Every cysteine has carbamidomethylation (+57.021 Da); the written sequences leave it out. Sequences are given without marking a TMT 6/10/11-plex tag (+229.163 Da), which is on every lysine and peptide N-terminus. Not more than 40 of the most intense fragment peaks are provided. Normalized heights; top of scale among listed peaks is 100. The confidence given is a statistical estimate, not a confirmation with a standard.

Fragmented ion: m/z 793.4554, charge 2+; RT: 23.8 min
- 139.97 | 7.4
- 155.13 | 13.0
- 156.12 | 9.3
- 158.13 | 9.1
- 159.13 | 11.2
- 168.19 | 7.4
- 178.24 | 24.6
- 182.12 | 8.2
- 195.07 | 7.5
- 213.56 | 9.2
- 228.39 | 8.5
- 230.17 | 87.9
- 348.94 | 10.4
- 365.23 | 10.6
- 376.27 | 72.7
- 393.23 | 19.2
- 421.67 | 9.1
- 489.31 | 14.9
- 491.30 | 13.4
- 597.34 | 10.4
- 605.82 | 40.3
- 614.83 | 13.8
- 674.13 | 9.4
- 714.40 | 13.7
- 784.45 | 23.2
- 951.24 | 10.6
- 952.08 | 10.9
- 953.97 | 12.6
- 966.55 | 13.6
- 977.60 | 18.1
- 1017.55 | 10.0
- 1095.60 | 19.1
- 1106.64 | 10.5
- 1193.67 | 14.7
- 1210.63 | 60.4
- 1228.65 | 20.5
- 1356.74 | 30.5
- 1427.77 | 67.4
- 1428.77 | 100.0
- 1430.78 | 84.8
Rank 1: YSEKEDK (secure, 99%)
Modifications: only the fixed ones; Mass error: -0.3 ppm; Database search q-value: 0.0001; Protein match: Tropomyosin 4 (TPM4, A0ABI7YWS0); Order taken from the database: none
Assigned peaks: 230.17: whole tag, 365.23: a1, 376.27: y1, 393.23: b1, 489.31: y4(2+), 491.30: y2, 597.34: y6(2+), 605.82: b6(2+), 784.45: p-H2O(2+), 966.55: b4, 977.60: y4, 1095.60: b5, 1106.64: y5, 1193.67: y6, 1210.63: b6

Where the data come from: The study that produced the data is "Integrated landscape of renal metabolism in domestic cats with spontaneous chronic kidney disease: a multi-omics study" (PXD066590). Sample from Felis catus. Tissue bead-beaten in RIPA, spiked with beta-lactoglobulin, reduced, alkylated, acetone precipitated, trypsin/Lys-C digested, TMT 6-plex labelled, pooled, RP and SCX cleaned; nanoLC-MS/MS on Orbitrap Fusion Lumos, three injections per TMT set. Conditions of this sample: material: kidney cortex. Protease used: trypsin. The instrument was Orbitrap Fusion Lumos.